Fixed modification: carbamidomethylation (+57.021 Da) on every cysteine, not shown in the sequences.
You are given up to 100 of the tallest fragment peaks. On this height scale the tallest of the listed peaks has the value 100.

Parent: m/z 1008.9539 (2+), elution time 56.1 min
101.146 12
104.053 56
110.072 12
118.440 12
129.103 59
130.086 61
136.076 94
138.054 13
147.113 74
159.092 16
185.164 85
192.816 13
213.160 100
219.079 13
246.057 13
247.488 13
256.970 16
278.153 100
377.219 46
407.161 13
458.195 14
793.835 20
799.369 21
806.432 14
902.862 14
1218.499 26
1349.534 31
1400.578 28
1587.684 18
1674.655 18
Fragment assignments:
y2	278.153
b2	213.160
immonium Y	136.076
a2	185.164
y1	147.113
y1-NH3	130.086
y1-H2O	129.103
immonium M	104.053
y3	377.219
b11	1349.534
y11	1400.578
b10	1218.499
y6	799.369
y12++	793.835
immonium W	159.092
y14++	902.862
internal-MS	219.079
immonium H	110.072
Top hit: VLMSWGHDEYMYQVMK, probability 90%
Modified residues: none
Chemical formula: C91H133N21O25S3
Monoisotopic mass: 2015.8944 Da
Mass error: -0.6 ppm
Matched intensity: 84%
Protein match: Inositol oxygenase (MIOX, Q9UGB7)
Residues: 188-203
Taxon: Homo sapiens
Precursor neutral mass: 2015.893 Da
Order taken from the database: V1-L2, M3-S4, G6-Y10, Y12-Q13

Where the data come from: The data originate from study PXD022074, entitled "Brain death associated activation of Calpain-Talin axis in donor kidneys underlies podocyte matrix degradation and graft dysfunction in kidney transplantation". This sample is of Homo sapiens origin. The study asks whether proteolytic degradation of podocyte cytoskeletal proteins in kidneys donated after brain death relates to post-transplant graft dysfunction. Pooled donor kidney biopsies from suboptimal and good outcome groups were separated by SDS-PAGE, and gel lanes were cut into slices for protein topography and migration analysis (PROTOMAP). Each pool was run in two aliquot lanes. Recorded for this sample: run type: fraction series; material: kidney cortex biopsy, pooled; fraction: gel slice 17. Cleaved with trypsin. The spectra were recorded on Q Exactive HF.